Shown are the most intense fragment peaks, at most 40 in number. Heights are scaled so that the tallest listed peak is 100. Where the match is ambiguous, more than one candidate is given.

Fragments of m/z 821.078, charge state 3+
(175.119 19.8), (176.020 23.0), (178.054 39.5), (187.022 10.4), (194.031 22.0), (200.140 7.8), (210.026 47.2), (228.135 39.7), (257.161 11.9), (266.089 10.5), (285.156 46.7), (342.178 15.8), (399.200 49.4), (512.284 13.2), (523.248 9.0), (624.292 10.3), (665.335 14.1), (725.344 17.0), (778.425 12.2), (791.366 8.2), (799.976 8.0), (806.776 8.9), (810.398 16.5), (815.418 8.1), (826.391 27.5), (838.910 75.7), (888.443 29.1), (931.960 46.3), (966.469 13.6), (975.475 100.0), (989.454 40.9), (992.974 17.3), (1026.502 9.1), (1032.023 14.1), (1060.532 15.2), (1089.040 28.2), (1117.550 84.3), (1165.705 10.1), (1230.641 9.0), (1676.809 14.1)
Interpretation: [Carbamyl]-AIGGGLSSVGGGSSTIKYTTTSSSSR
Confidence: fairly high, 90%
Intensity explained: 75%; Backbone bonds with an ion: 17 of 25; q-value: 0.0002; Taxon: Homo sapiens; Residues the ladder does not order: A1-I2, G11-T15
Peak identities: y20++ = 975.475, y10 = 1117.550, y17++ = 838.910, b5 = 399.200, b3 = 285.156, y19++ = 931.960, y9 = 989.454, b2 = 228.135, y18++ = 888.443, y23++ = 1089.040, y8 = 826.391, y1 = 175.119, y7 = 725.344, y16++ = 810.398, b4 = 342.178, y22++ = 1060.532, y21++ = 1032.023, y17 = 1676.809, y20-H2O++ = 966.469, b6 = 512.284, a3 = 257.161, y6 = 624.292, y5 = 523.248, y11 = 1230.641, a2 = 200.140

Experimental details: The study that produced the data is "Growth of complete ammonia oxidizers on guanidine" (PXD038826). Species sampled: Candidatus Nitrospira inopinata. Proteomics of the comammox bacterium Nitrospira inopinata grown on guanidine or ammonium as sole substrate. The design compares protein expression between the two substrate treatments, with replicate cultures. Enzyme: trypsin. Acquired on Q Exactive HF with HCD.